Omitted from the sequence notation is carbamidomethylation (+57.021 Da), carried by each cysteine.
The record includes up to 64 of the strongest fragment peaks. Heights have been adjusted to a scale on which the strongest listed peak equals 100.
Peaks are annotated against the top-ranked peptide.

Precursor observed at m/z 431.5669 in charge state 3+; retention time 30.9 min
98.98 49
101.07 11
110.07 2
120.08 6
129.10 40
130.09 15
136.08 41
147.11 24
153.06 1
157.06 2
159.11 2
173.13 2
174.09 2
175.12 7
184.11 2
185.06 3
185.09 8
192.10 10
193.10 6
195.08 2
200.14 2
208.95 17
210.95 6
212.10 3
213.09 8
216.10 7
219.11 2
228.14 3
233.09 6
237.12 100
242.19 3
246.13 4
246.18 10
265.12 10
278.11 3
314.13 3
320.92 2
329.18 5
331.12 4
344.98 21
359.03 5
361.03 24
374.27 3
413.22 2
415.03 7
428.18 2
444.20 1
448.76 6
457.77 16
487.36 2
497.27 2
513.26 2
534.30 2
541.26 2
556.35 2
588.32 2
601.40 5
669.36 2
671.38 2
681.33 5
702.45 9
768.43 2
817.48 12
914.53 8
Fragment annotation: [(129.10, "y1-H2O"), (130.09, "y1-NH3"), (136.08, "imm Y"), (147.11, "y1"), (184.11, "internal NP-CO"), (185.09, "internal PD-CO"), (200.14, "internal NL-CO"), (212.10, "internal NP"), (213.09, "internal PD"), (216.10, "internal TN"), (228.14, "internal NL"), (237.12, "a2"), (242.19, "internal LK"), (246.18, "y2"), (265.12, "b2"), (278.11, "internal YN"), (314.13, "internal PDT"), (329.18, "internal TNL"), (331.12, "internal DTN"), (374.27, "y3"), (428.18, "internal NPDT"), (448.76, "y8-H2O²⁺"), (457.77, "y8²⁺"), (487.36, "y4"), (541.26, "internal PDTNL"), (601.40, "y5"), (702.45, "y6"), (817.48, "y7"), (914.53, "y8")]
ID: TYNPDTNLKVK [high]
PTMs: none
Molecular formula: C57H93N15O19
Theoretical neutral mass: 1291.6772 Da
Explained intensity: 61%
Backbone bonds with an ion: 9 of 10
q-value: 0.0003
Precursor neutral mass: 1291.679 Da
Order not fixed by the main ion series: T1-Y2

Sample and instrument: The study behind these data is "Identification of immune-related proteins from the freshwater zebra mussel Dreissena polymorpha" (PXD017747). The sample analysed here came from Dreissena polymorpha. Proteolytic enzyme: trypsin. Note that the instrument was Q Exactive HF.